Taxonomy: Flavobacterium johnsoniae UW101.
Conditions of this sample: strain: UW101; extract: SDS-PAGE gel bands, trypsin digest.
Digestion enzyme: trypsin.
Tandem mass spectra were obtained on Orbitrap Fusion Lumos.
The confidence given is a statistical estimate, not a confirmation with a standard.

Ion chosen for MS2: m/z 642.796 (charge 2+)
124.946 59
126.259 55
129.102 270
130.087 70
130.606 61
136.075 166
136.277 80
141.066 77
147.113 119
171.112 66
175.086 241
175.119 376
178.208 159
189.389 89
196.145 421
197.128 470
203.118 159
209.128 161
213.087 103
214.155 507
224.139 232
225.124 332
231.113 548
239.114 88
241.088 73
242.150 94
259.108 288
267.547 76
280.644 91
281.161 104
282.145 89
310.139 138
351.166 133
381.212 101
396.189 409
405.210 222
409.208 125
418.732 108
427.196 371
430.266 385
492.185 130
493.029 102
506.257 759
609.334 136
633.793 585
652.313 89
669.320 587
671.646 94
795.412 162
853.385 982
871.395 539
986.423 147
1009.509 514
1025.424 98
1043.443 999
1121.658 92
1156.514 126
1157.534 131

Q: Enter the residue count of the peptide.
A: 10 amino acid residues.

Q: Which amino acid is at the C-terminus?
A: Arginine, R.

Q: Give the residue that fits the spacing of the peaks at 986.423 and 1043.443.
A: Subtraction gives 57.020, which matches the residue mass of glycine (G) (57.021).

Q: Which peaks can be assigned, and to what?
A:
136.075  Imm-Y
171.112  internal LG
175.119  y1
214.155  a2
224.139  b2-H2O
225.124  b2-NH3
242.150  b2
281.161  b3-H2O
282.145  b3-NH3
396.189  b4-H2O
405.210  y3
427.196  y6-H2O^2
506.257  y4
633.793  p-H2O^2
669.320  y5
853.385  y6-H2O
871.395  y6
986.423  y7
1025.424  y8-H2O
1043.443  y8

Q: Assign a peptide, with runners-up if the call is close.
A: QLGDW[Oxidation]YTTER [0.90]

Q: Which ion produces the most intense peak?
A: The ion y8 accounts for m/z 1043.443: the last 8 residues (GDWYTTER), charge 1+.

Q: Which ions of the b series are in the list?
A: b2.

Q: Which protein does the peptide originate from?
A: Conserved repeat domain protein (Fjoh_3952, A5FCV7), residues 322 to 331.

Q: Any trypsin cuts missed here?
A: Missed sites: 0.